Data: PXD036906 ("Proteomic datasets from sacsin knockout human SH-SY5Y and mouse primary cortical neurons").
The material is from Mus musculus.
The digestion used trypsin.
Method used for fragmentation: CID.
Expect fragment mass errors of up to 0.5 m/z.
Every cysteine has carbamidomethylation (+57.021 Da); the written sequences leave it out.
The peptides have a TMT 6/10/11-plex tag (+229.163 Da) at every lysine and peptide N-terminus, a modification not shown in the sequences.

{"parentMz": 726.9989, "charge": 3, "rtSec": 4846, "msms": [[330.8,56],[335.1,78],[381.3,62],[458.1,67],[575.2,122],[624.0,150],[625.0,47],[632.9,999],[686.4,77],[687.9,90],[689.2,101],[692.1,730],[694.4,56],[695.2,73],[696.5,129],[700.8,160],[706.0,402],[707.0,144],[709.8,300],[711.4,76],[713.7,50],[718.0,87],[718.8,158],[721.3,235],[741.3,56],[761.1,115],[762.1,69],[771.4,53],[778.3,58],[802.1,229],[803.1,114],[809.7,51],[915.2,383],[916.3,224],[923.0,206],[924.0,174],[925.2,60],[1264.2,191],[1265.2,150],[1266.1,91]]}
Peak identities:
335.1	y(2)
624.0	y(4)
761.1	y(5)
1264.2	y(9)
632.9	y(9)++
689.2	y(10)++
687.9	b(4)
802.1	b(5)
915.2	b(6)
458.1	b(6)++
709.8	b(10)++
778.3	b(11)++
923.0	b(13)++
700.8	b(10)-H2O++
575.2	b(3) or y(8)-H2O++
625.0	y(4) isotope
762.1	y(5) isotope
803.1	b(5) isotope
916.3	b(6) isotope
1265.2	y(9) isotope
Sequence: ANCINLPGWYHCECR
How sure: 99%
Modified residues: only the fixed ones; Elemental formula: C90[13C]4H140N27[15N]O26S3; Cleavages seen: 6 of 14; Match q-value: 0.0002; Protein match: Protein kinase C-binding protein NELL2 (Nell2, Q61220); Residues: 573-587; Measured neutral mass: 2177.975 Da